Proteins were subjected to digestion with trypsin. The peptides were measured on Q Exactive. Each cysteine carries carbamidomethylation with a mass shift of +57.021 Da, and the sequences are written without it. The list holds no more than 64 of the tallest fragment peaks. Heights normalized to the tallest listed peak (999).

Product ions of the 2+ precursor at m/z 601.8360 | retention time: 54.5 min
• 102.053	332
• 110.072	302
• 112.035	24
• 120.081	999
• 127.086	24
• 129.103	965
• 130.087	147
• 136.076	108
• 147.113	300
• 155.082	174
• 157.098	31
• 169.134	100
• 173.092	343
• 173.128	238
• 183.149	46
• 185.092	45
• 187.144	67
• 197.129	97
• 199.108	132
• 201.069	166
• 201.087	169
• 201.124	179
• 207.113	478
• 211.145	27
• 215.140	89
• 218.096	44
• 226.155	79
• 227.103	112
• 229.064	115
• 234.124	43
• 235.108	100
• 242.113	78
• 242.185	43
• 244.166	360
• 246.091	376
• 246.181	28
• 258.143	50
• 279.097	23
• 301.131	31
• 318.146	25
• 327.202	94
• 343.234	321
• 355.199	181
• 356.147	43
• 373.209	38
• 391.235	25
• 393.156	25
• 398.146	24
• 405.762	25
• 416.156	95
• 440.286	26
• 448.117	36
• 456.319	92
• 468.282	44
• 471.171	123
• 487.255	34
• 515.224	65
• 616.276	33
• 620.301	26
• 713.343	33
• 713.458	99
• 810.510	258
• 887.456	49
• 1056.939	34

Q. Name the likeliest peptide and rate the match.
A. MNFPSGILPVK (99%)

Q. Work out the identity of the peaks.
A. 120.081 is Imm-F, 129.103 is y1-H2O, 130.087 is y1-NH3, 147.113 is y1, 218.096 is a2, 229.064 is b2-NH3, 242.113 is internal PSG, 246.091 is b2, 246.181 is y2, 258.143 is internal SGI, 343.234 is y3, 355.199 is internal PSGI, 393.156 is b3, 405.762 is y8(2+), 456.319 is y4, 468.282 is internal PSGIL, 713.458 is y7, 810.510 is y8

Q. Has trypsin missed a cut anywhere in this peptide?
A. No.

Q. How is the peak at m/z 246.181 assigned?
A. m/z 246.181 is due to y2, that is, the last 2 residues (VK), charge 1+.

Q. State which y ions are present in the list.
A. y1, y2, y3, y4, y7 and y8.

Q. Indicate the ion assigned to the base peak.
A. mz=120.081; ion=Imm-F; description=the immonium ion of phenylalanine